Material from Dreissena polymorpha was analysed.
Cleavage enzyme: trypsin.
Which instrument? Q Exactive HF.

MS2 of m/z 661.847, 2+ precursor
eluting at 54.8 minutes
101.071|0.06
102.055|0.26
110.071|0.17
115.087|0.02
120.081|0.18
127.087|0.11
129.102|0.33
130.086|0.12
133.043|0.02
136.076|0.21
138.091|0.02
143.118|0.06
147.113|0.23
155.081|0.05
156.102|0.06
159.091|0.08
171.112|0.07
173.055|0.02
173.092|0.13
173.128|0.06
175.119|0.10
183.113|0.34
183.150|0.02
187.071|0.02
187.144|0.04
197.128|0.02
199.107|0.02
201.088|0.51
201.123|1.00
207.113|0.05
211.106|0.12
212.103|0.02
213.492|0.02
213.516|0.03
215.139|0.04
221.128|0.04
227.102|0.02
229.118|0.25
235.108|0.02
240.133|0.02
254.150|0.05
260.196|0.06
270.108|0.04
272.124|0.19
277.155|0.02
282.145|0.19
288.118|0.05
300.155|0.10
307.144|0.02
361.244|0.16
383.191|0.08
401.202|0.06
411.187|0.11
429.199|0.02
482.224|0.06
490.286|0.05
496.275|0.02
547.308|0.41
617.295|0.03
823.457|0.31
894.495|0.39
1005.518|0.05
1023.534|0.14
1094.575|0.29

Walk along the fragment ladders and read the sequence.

Precursor (2+) at m/z 661.847: neutral mass 1321.679 Da.

For the y series, read from the C-terminus and start from water plus a proton (19.018):
y1 147.113: +128.095 = K
y2 260.196: +113.083 = L/I
y3 361.244: +101.048 = T
y4 490.286: +129.042 = E
y5 547.308: +57.022 = G
y7 823.457: +276.149 = tentatively L/I + Y, order unknown
y8 894.495: +71.038 = A
y9 1023.534: +129.039 = E
y10 1094.575: +71.041 = A
The last y ion falls 228.11 short of MH+, which corresponds to tentatively D + L/I, or E + V, or M + P, order unknown

b series read N-terminus first; origin at a proton (1.007):
b2 229.118: +228.111 = tentatively D + L/I, or E + V, or M + P, order unknown
b3 300.155: +71.037 = A
b4 429.199: +129.044 = E

These singly charged ions give only part of the sequence: {228.111}AEA{276.149}GETLK. Read L as L or I.

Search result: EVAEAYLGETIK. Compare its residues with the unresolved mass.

EV weighs 228.111, for the gap of 228.111.
YL weighs 276.147, for the gap of 276.149.
Its calculated mass is 1321.677 Da, and the precursor gives 1321.679.

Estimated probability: 99%
Matched peaks:
102.055: a1
129.102: y1-H2O
130.086: y1-NH3
136.076: Y immonium
143.118: VA-CO internal
147.113: y1
171.112: VA internal
173.092: AE-CO internal
187.071: GE internal
187.144: TI-CO internal
197.128: TI-H2O internal
201.088: AE internal
201.123: a2
207.113: AY-CO internal
211.106: b2-H2O
215.139: TI internal
229.118: b2
235.108: AY internal
260.196: y2
270.108: GET-H2O internal
272.124: AEA internal
277.155: YL internal
282.145: b3-H2O
288.118: GET internal
300.155: b3
361.244: y3
401.202: a4
411.187: b4-H2O
429.199: b4
482.224: b5-H2O
490.286: y4
547.308: y5
823.457: y7
894.495: y8
1005.518: y9-H2O
1023.534: y9
1094.575: y10